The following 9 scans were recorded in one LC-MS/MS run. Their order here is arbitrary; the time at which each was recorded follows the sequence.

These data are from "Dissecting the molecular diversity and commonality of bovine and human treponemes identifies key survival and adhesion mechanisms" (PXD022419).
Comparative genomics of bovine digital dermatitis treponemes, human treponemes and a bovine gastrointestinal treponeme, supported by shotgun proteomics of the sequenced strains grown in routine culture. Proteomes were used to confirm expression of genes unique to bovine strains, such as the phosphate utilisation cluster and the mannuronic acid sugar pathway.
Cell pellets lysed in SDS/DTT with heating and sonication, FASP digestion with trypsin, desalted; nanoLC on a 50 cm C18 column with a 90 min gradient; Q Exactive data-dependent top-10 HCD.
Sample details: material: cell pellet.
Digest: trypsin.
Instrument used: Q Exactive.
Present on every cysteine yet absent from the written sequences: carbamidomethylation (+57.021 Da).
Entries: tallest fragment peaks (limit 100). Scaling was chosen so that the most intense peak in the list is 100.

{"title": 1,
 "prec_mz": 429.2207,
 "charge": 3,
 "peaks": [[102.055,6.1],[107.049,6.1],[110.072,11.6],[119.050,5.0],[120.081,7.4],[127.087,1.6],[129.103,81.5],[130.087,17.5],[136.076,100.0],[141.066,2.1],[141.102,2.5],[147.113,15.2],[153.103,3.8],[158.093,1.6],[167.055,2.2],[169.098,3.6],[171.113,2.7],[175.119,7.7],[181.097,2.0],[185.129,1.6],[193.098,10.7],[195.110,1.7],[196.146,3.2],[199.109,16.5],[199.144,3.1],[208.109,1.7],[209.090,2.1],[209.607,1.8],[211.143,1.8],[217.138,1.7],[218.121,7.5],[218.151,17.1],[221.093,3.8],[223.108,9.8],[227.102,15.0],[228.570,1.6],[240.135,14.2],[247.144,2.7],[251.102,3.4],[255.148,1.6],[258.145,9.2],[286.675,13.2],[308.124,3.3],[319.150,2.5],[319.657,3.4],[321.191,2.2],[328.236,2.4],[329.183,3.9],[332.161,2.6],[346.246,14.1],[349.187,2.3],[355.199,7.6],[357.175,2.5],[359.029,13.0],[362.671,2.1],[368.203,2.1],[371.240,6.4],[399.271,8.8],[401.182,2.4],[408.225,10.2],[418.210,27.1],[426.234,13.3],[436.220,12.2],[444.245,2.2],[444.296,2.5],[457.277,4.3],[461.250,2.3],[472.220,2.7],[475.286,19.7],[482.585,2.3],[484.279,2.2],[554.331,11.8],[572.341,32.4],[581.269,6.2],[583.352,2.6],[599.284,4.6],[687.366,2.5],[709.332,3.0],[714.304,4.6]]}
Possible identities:
#1 KGYSYDPEKAK (confidence 0.99)
Fragment assignments: 147.11 y1; 218.15 y2; 346.25 y3; 475.29 y4; 572.34 y5; 286.68 y5^2+; 687.37 y6; 349.19 b3; 436.22 b4; 599.28 b5; 714.30 b6; 129.10 y1-18; 130.09 y1-17; 328.24 y3-18; 457.28 y4-18; 554.33 y5-18; 169.10 b2-17; 332.16 b3-17; 418.21 b4-18; 209.61 b4-18^2+; 581.27 b5-18; 321.19 a3; 408.23 a4; 193.10 int. GY-28; 199.11 int. PE-28; 221.09 int. GY; 223.11 int. YS-28; 227.10 int. PE; 240.14 int. EK-18; 251.10 int. YS; 258.15 int. EK; 308.12 int. GYS; 329.18 int. EKA; 355.20 int. PEK; 426.23 int. PEKA; 102.06 imm E; 136.08 imm Y
Recorded at 18.1 min

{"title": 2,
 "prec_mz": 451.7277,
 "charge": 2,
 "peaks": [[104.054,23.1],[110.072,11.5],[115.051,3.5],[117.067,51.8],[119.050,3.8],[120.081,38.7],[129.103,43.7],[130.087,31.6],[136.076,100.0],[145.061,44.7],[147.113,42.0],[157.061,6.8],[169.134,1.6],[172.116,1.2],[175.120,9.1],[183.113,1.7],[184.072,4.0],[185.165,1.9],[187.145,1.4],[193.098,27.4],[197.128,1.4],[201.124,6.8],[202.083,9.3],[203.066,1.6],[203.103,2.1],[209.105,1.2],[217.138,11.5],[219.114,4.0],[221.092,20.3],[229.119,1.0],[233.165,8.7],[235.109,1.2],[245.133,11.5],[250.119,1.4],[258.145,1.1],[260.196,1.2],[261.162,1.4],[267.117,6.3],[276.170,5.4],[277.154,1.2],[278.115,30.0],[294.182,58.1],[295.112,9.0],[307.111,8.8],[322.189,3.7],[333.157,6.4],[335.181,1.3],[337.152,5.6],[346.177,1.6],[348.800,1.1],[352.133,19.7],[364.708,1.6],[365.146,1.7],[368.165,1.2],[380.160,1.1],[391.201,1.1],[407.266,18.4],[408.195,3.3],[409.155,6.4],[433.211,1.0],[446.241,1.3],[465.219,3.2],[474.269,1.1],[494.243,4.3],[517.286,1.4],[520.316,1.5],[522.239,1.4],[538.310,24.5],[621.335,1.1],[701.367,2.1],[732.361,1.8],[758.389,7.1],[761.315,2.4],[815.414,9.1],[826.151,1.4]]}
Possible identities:
#1 SGGYMLFK (confidence 0.99)
Fragment assignments: 147.11 y1; 294.18 y2; 407.27 y3; 538.31 y4; 701.37 y5; 758.39 y6; 815.41 y7; 145.06 b2; 202.08 b3; 365.15 b4; 129.10 y1-18; 130.09 y1-17; 276.17 y2-18; 277.15 y2-17; 184.07 b3-18; 117.07 a2; 337.15 a4; 115.05 int. GG; 193.10 int. GY-28; 217.14 int. ML-28; 221.09 int. GY; 233.17 int. LF-28; 245.13 int. ML; 261.16 int. LF; 267.12 int. YM-28; 278.12 int. GGY; 295.11 int. YM; 352.13 int. GYM; 408.20 int. YML; 409.16 int. GGYM; 465.22 int. GYML; 104.05 imm M; 120.08 imm F; 136.08 imm Y
Recorded at 45.2 min

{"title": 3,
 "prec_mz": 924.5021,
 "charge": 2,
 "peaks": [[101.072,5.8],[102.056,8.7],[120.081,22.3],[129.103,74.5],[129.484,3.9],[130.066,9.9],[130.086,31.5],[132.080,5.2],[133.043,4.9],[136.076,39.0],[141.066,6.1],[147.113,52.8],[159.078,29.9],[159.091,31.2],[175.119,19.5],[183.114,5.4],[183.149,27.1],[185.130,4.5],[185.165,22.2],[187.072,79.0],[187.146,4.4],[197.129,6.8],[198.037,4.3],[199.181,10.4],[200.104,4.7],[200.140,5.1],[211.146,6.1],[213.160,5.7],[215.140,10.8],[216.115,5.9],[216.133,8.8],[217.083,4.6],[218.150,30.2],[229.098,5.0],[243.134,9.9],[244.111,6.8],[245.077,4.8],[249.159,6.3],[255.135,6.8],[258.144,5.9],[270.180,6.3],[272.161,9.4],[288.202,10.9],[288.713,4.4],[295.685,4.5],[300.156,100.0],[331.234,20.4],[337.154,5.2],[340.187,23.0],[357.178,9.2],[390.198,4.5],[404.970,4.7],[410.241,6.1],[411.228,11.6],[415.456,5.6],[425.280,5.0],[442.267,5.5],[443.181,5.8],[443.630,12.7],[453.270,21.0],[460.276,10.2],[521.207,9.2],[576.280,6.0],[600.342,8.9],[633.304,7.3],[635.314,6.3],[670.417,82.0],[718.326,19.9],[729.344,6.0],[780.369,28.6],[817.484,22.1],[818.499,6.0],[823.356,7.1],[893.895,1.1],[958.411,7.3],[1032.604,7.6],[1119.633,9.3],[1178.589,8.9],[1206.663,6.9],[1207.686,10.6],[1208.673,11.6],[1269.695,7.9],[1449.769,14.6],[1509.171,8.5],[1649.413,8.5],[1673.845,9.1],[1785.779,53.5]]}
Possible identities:
#1 GELVGWSSSKFPIELAK (confidence 0.99)
Fragment assignments: 147.11 y1; 218.15 y2; 331.23 y3; 460.28 y4; 670.42 y6; 817.48 y7; 1032.60 y9; 1119.63 y10; 1206.66 y11; 1449.77 y13; 187.07 b2; 300.16 b3; 1178.59 b11; 129.10 y1-18; 130.09 y1-17; 200.14 y2-18; 442.27 y4-18; 159.08 a2; 272.16 a3; 183.15 int. PI-28; 185.13 int. LA; 185.17 int. LV-28; 211.15 int. PI; 213.16 int. LV; 215.14 int. EL-28; 216.13 int. SK; 243.13 int. EL; 270.18 int. LVG; 340.19 int. PIE; 390.20 int. SSSK; 453.27 int. PIEL; 102.06 imm E; 120.08 imm F; 159.09 imm W
Recorded at 58.6 min

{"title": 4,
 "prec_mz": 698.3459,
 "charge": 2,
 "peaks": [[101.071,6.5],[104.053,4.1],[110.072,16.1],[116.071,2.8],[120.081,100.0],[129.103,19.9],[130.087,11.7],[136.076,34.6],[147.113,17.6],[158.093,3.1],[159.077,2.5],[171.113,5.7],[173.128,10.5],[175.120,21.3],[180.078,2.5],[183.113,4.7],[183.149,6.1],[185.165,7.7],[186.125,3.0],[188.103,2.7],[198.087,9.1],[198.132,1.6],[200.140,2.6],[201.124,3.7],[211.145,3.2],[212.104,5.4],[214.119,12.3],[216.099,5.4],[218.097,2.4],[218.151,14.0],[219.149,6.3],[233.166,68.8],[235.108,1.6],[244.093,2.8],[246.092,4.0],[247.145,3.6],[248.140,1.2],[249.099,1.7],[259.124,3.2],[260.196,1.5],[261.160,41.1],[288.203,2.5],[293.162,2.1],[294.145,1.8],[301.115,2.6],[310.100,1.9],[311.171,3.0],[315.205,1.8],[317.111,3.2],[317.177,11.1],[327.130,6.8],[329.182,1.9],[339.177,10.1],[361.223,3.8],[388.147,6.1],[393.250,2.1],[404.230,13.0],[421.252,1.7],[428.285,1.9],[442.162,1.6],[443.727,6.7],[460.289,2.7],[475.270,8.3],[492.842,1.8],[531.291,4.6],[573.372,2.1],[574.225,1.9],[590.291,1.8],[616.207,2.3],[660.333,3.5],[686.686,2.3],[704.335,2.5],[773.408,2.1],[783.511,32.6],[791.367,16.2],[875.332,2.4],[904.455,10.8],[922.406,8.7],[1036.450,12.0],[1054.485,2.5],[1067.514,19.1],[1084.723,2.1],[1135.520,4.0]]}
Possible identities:
#1 LFVNMSNDAWAK (confidence 0.99)
Fragment assignments: 147.11 y1; 218.15 y2; 404.23 y3; 475.27 y4; 590.29 y5; 704.34 y6; 791.37 y7; 922.41 y8; 1036.45 y9; 1135.52 y10; 261.16 b2; 129.10 y1-18; 130.09 y1-17; 200.14 y2-18; 201.12 y2-17; 233.17 a2; 186.13 int. VN-28; 214.12 int. VN; 218.10 int. NM-28; 219.15 int. FV-28; 246.09 int. NM; 247.15 int. FV; 301.12 int. NDA; 317.11 int. SND; 388.15 int. SNDA; 104.05 imm M; 120.08 imm F
Recorded at 54.7 min

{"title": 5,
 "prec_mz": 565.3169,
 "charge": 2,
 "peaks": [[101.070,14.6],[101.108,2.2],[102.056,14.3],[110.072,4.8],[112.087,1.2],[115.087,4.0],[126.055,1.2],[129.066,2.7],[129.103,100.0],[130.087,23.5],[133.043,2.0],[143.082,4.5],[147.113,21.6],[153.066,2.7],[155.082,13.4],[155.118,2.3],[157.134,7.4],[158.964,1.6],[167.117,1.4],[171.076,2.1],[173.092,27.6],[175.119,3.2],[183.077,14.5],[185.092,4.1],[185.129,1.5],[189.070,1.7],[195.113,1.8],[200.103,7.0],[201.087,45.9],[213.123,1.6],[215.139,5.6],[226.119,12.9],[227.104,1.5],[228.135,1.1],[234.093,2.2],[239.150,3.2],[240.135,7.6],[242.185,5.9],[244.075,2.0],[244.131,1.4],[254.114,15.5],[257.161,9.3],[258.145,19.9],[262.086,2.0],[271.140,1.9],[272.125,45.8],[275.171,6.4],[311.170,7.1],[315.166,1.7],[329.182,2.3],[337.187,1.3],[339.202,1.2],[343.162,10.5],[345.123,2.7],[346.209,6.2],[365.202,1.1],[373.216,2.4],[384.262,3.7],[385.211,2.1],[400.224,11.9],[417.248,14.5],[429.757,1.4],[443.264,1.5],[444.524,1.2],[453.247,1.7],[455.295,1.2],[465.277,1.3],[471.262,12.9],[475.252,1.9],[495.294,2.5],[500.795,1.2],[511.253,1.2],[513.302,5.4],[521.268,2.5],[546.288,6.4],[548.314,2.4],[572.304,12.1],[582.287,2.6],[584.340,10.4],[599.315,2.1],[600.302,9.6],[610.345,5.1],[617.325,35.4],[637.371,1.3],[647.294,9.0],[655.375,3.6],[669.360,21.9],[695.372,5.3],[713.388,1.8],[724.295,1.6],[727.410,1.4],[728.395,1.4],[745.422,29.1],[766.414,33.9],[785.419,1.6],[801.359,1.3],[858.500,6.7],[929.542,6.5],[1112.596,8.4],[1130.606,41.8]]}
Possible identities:
#1 EAALKAEAAQK (confidence 0.99)
Fragment assignments: 147.11 y1; 275.17 y2; 346.21 y3; 417.25 y4; 546.29 y5; 617.33 y6; 745.42 y7; 373.22 y7^2+; 858.50 y8; 429.76 y8^2+; 929.54 y9; 465.28 y9^2+; 500.80 y10^2+; 201.09 b2; 272.13 b3; 385.21 b4; 513.30 b5; 584.34 b6; 713.39 b7; 129.10 y1-18; 130.09 y1-17; 257.16 y2-18; 258.15 y2-17; 329.18 y3-17; 400.22 y4-17; 599.32 y6-18; 600.30 y6-17; 727.41 y7-18; 728.40 y7-17; 183.08 b2-18; 254.11 b3-18; 495.29 b5-18; 695.37 b7-18; 766.41 b8-18; 102.06 a1; 173.09 a2; 244.13 a3; 115.09 int. AA-28; 143.08 int. AA; 157.13 int. AL-28; 185.13 int. AL; 200.10 int. AQ; 242.19 int. LK; 271.14 int. AAQ; 343.16 int. AEAA; 384.26 int. AALK; 101.07 imm Q; 101.11 imm K
Recorded at 16.5 min

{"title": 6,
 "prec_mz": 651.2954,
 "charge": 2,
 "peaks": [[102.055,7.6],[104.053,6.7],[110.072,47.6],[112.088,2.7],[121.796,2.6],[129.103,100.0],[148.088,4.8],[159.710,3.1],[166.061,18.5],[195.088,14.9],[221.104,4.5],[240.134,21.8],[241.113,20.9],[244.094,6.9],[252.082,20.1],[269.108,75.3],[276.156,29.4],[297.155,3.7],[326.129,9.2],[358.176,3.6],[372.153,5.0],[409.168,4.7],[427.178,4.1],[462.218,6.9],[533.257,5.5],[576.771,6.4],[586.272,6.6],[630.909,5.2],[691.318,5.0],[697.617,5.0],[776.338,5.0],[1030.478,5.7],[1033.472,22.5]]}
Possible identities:
#1 MHGTVNEAGEKE (confidence 0.99)
Fragment assignments: 276.16 y2; 462.22 y4; 533.26 y5; 776.34 y7; 1033.47 y10; 269.11 b2; 326.13 b3; 427.18 b4; 576.77 y11-18^2+; 409.17 b4-18; 241.11 a2; 195.09 int. HG; 244.09 int. NE; 372.15 int. NEAG; 102.06 imm E; 104.05 imm M; 110.07 imm H
Recorded at 15.4 min

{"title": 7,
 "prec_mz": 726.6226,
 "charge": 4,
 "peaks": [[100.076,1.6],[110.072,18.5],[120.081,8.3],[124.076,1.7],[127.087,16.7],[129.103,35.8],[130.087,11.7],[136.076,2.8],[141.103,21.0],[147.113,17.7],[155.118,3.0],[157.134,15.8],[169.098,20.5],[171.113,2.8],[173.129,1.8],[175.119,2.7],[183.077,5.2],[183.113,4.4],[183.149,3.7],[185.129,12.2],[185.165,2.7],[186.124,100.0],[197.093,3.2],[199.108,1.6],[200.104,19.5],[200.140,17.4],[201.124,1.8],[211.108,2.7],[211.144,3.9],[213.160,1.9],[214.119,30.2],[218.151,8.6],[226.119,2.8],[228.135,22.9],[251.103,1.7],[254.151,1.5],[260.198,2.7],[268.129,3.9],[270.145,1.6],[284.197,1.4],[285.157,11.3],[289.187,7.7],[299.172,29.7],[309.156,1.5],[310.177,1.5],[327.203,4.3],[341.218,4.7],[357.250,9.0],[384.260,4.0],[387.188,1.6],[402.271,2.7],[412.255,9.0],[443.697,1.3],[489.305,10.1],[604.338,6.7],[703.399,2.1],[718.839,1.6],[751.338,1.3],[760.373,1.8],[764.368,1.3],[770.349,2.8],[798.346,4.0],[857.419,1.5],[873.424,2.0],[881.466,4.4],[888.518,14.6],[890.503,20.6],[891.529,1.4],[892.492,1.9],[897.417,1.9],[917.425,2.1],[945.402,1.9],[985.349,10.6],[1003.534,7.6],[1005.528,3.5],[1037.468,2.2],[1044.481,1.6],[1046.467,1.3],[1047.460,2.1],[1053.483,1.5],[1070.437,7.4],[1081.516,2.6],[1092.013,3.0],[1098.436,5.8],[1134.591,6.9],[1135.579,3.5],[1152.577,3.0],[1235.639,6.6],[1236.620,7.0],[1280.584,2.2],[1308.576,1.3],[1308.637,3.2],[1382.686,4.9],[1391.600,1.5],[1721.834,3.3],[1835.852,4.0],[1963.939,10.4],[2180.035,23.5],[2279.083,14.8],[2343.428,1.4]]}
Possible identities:
#1 NVALNLVSEKDSGGHFTMDGKVDSLAAK (confidence 0.99)
Fragment assignments: 147.11 y1; 218.15 y2; 289.19 y3; 402.27 y4; 489.31 y5; 604.34 y6; 703.40 y7; 888.52 y9; 1003.53 y10; 1134.59 y11; 1235.64 y12; 1382.69 y13; 760.37 y14^2+; 1835.85 y18; 1963.94 y19; 2180.04 y21; 2279.08 y22; 214.12 b2; 285.16 b3; 129.10 y1-18; 130.09 y1-17; 200.14 y2-18; 201.12 y2-17; 384.26 y4-18; 1081.52 y21-18^2+; 197.09 b2-17; 268.13 b3-17; 186.12 a2; 157.13 int. AL-28; 171.11 int. VA; 185.13 int. AL; 185.17 int. LV-28; 213.16 int. LV; 228.14 int. LN; 284.20 int. VAL; 299.17 int. ALN; 327.20 int. NLV; 341.22 int. LNL; 387.19 int. DSLA; 412.26 int. ALNL; 110.07 imm H; 120.08 imm F
Recorded at 48.2 min

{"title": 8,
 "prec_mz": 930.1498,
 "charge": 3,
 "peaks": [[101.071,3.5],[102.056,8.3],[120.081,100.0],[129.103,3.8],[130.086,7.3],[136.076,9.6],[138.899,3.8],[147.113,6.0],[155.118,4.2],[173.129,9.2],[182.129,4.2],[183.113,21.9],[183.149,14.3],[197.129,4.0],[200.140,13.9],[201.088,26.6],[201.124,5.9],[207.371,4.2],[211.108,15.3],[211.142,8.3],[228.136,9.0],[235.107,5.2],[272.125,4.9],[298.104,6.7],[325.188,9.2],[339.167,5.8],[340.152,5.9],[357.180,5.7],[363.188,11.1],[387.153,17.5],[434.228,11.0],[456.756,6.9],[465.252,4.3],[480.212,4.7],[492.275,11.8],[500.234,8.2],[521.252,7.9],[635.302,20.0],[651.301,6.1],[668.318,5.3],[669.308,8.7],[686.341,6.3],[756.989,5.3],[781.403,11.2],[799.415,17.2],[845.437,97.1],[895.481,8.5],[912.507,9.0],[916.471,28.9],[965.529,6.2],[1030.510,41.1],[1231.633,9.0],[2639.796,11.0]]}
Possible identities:
#1 QVELDTLLAEADFISLNAPLNSASEK (confidence 0.99)
Fragment assignments: 147.11 y1; 363.19 y3; 434.23 y4; 521.25 y5; 635.30 y6; 845.44 y8; 916.47 y9; 1030.51 y10; 228.14 b2; 357.18 b3; 686.34 b6; 799.42 b7; 912.51 b8; 129.10 y1-18; 130.09 y1-17; 211.11 b2-17; 339.17 b3-18; 340.15 b3-17; 668.32 b6-18; 669.31 b6-17; 781.40 b7-18; 895.48 b8-17; 965.53 b9-18; 101.07 a1; 200.14 a2; 173.13 int. IS-28; 183.11 int. IS-18; 201.09 int. AE; 201.12 int. IS; 272.13 int. AEA; 325.19 int. PLN; 387.15 int. AEAD; 102.06 imm E; 120.08 imm F
Recorded at 88.0 min

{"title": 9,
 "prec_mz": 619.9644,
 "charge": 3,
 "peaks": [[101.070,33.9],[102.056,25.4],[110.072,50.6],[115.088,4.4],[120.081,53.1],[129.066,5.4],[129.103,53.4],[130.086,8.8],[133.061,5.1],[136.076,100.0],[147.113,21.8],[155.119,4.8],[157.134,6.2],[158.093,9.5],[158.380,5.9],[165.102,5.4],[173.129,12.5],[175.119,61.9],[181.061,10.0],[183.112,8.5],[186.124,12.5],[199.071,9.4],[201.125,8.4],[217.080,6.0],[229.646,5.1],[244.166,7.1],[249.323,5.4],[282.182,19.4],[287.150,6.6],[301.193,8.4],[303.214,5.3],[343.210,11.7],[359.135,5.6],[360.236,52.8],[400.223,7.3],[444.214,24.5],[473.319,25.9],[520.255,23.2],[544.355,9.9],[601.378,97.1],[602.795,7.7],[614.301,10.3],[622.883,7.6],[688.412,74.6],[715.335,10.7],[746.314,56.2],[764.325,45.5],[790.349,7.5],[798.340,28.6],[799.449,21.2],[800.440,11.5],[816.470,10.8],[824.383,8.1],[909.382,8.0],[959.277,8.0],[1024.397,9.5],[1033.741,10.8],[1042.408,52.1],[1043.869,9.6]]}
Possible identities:
#1 EDFRTDYDQSGAIGKR (confidence 0.99)
Fragment assignments: 175.12 y1; 303.21 y2; 360.24 y3; 473.32 y4; 544.36 y5; 601.38 y6; 301.19 y6^2+; 688.41 y7; 816.47 y8; 764.33 b6; 1042.41 b8; 158.09 y1-17; 343.21 y3-17; 799.45 y8-17; 400.22 y8-17^2+; 746.31 b6-18; 909.38 b7-18; 1024.40 b8-18; 102.06 a1; 217.08 a2; 129.07 int. GA; 186.12 int. GK; 520.26 int. DFRT; 101.07 imm Q; 120.08 imm F; 136.08 imm Y
Recorded at 31.9 min